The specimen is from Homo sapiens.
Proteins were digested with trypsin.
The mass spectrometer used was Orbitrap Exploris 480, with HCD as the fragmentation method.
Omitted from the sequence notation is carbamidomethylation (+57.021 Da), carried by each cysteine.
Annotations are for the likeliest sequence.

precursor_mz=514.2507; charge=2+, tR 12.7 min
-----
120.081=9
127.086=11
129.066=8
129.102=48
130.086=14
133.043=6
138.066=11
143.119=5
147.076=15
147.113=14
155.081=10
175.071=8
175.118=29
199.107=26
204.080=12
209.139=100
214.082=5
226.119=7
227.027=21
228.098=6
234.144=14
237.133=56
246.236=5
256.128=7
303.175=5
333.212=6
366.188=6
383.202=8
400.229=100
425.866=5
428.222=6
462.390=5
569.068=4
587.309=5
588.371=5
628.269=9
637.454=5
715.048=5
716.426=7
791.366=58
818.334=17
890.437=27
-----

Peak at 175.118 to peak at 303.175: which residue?
Spacing 128.057 -> glutamine (Q), residue mass 128.059.

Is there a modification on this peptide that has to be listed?
No modifications to list.

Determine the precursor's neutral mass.
Computed: 1026.487 Da. Method: (m/z − 1.00728) × 2.

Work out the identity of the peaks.
175.118: y1 +R
303.175: y2 +Q
400.229: y3 +P
791.366: y6 +FED
890.437: y7 +V
237.133: b2 +HV
628.269: b5 +FED
383.202: y3-NH3
366.188: b3-H2O
209.139: a2
226.119: internal PQ
120.081: immonium F

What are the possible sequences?
1) HVFEDPQR (prob. 99%)

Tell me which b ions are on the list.
b2 and b5.

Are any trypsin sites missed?
Missed cleavages: none.